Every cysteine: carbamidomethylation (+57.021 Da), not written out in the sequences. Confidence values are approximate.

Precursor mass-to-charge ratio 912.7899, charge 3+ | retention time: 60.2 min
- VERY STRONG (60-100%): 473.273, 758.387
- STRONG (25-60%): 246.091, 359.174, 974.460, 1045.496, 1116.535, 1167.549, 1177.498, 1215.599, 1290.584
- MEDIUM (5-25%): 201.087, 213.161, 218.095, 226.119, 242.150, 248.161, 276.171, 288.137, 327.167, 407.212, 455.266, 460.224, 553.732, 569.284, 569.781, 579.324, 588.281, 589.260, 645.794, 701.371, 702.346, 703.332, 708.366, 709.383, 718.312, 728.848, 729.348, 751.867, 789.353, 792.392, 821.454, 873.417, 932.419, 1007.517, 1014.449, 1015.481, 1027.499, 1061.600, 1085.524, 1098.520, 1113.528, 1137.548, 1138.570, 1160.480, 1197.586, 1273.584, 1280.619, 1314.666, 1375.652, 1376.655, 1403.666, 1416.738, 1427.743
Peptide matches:
* IDW[+31.9898]DRAPQVTNQLCGEIEKLYR: 0.35
* other: 0.65
Labelled peaks: [(718.312, "b5"), (728.848, "b12++"), (729.348, "b12++ isotope"), (789.353, "b6"), (1014.449, "b8"), (1113.528, "b9")]

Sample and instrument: Organism(s): Streptomyces peucetius subsp. caesius. Enzymatic digestion was performed using trypsin. Data were collected with HCD fragmentation on Q Exactive HF.